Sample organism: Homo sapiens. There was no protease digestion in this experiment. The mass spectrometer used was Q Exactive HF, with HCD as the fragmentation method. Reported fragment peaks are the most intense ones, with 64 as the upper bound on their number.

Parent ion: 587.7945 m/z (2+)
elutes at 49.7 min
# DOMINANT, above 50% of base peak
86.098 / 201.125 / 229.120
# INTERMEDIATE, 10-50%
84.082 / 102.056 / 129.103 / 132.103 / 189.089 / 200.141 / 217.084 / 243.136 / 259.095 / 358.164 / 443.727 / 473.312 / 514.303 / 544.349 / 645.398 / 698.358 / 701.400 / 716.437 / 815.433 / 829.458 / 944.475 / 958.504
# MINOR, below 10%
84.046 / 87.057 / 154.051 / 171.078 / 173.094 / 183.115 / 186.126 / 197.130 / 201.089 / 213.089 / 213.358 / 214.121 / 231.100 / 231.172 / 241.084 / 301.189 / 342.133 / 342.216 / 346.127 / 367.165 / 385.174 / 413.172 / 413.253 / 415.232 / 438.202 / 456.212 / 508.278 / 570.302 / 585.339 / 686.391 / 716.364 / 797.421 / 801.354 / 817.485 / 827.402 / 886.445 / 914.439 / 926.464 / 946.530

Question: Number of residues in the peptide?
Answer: Number of residues: 10.

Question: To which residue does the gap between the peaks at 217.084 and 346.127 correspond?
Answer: The spacing comes out at 129.043. That corresponds to glutamate (E), residue mass 129.043.

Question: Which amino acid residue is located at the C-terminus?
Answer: Leucine or isoleucine, i.e. L/I.

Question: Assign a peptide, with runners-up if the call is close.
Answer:
  SEEQGRNLEL [very strong]

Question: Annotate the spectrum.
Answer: 84.046: Imm-E-H2O | 86.098: Imm-L/I | 87.057: Imm-N | 102.056: Imm-E | 132.103: y(1) | 189.089: a(2) | 217.084: b(2) | 243.136: y(2)-H2O | 346.127: b(3) | 415.232: y(7)^2+ | 701.400: y(6) | 801.354: b(7) | 829.458: y(7) | 886.445: a(8) | 914.439: b(8) | 958.504: y(8)
Further peaks fit a co-eluting peptide: VEETATAKNVL, 2+, precursor 587.83. Ions: 229.120: b(2) | 231.172: y(2) | 358.164: b(3) | 473.312: y(4) | 544.349: y(5) | 645.398: y(6) | 716.437: y(7) | 817.485: y(8) | 944.475: b(9) | 946.530: y(9)